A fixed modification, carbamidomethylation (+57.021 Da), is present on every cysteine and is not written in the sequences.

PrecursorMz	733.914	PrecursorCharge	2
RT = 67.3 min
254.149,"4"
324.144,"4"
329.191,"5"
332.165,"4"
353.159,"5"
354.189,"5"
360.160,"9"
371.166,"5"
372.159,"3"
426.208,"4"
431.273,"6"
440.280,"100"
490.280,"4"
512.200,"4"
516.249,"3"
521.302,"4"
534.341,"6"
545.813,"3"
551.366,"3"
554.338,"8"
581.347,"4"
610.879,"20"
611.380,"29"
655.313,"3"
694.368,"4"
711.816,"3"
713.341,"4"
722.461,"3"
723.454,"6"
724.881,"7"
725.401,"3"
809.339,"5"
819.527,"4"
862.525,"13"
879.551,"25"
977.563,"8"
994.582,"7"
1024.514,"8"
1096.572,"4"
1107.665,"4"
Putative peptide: MDILDPAILRPGR (confidence 0.90)
Modifications: none
Molecular formula: C64H111N19O18S
Explained intensity: 69%
Bond coverage: 5 of 12
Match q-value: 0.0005
Peaks accounted for: 329.191 -> y3, 332.165 -> a3, 360.160 -> b3, 440.280 -> y8++, 551.366 -> int PAILR, 554.338 -> y10++, 581.347 -> y5-NH3, 610.879 -> y11++, 611.380 -> y11++ iso1, 725.401 -> prec-NH3++, 862.525 -> y8-NH3, 879.551 -> y8, 977.563 -> y9-NH3, 994.582 -> y9, 1107.665 -> y10

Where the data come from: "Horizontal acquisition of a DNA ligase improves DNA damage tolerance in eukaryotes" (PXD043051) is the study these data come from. Biological source: Adineta vaga. Sample details: material: whole animal soluble protein extract. Digested with trypsin. MS instrument: timsTOF Pro.